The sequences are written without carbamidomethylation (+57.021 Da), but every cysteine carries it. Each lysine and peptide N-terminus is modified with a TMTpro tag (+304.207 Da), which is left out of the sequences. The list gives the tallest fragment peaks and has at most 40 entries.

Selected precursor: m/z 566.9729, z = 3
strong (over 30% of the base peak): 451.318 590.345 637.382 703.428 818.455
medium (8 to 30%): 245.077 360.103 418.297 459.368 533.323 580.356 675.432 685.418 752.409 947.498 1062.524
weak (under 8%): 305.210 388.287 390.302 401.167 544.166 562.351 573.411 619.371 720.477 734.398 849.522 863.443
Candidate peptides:
1. LDGLDEDGEK (prob. 99%)
Modifications: only the fixed ones; Monoisotopic mass: 1697.8969 Da; Mass error: -0.0 ppm; Matched intensity: 93%; Cleavages seen: 9 of 9; Taxon: Homo sapiens
Annotated peaks: 245.077 internal DE, 360.103 internal DED, 390.302 a1, 401.167 internal DGLD, 418.297 b1, 451.318 y1, 533.323 b2, 562.351 a3, 580.356 y2, 590.345 b3, 619.371 y3-H2O, 637.382 y3, 675.432 a4, 685.418 b4-H2O, 703.428 b4, 734.398 y4-H2O, 752.409 y4, 818.455 b5, 863.443 y5-H2O, 947.498 b6, 1062.524 b7

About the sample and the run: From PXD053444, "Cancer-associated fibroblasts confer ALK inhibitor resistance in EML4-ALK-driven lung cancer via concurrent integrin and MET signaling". The sample was taken from Homo sapiens. Sample conditions: run type: fraction series; extract: whole proteome (no phospho-enrichment); tmt channels: vehicle (DMSO) or ALK inhibitor (AL1), monoculture or coculture with fibroblasts, 4 replicates each; fraction: 07. Proteins were digested with trypsin. Instrument used: Q Exactive.